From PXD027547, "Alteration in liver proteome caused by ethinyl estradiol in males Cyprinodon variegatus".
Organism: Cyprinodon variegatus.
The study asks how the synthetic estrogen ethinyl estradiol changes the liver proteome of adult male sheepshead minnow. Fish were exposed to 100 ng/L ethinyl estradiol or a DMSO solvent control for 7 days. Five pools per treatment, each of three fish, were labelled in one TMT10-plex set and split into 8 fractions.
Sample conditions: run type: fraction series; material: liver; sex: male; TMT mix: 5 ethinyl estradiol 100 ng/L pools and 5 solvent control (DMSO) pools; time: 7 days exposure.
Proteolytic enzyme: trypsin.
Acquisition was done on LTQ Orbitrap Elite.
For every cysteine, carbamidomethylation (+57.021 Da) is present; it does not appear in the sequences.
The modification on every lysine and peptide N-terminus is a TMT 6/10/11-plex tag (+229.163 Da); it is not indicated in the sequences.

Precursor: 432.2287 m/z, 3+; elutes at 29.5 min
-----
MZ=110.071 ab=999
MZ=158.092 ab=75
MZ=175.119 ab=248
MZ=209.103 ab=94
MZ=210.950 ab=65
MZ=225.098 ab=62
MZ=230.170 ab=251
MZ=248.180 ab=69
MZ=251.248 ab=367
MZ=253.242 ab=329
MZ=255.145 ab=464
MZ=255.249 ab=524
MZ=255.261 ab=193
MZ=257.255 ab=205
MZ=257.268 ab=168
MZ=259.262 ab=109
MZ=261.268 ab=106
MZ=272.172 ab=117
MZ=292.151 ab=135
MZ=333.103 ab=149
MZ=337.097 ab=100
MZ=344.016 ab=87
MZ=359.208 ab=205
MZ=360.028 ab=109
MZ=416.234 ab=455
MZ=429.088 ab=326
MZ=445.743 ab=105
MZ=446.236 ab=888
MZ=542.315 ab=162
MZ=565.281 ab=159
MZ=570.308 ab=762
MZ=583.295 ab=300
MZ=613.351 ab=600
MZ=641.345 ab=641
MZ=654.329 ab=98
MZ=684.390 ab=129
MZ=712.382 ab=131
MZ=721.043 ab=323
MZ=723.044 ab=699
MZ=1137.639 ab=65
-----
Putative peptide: EGPGAAHSSPR
Probability correct: 99%
Alternative assignments: none close
Modifications: only the fixed ones | Chemical formula: C51[13C]4H88N17[15N]O18 | Precursor error: +1.1 ppm | Intensity explained: 63% | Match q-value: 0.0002 | Measured neutral mass: 1293.664 Da | Order not shown by the fragments: P3-G4
Peak identities: 110.071 imm(H) | 158.092 y1-NH3 | 175.119 y1 | 209.103 internal AH | 225.098 internal HS | 230.170 cleaved tag | 255.145 y2-NH3 | 272.172 y2 | 292.151 y5 2+ | 359.208 b1 | 416.234 b2 | 446.236 y4 | 542.315 a4 | 565.281 y5-H2O | 570.308 b4 | 583.295 y5 | 613.351 a5 | 641.345 b5 | 654.329 y6 | 684.390 a6 | 712.382 b6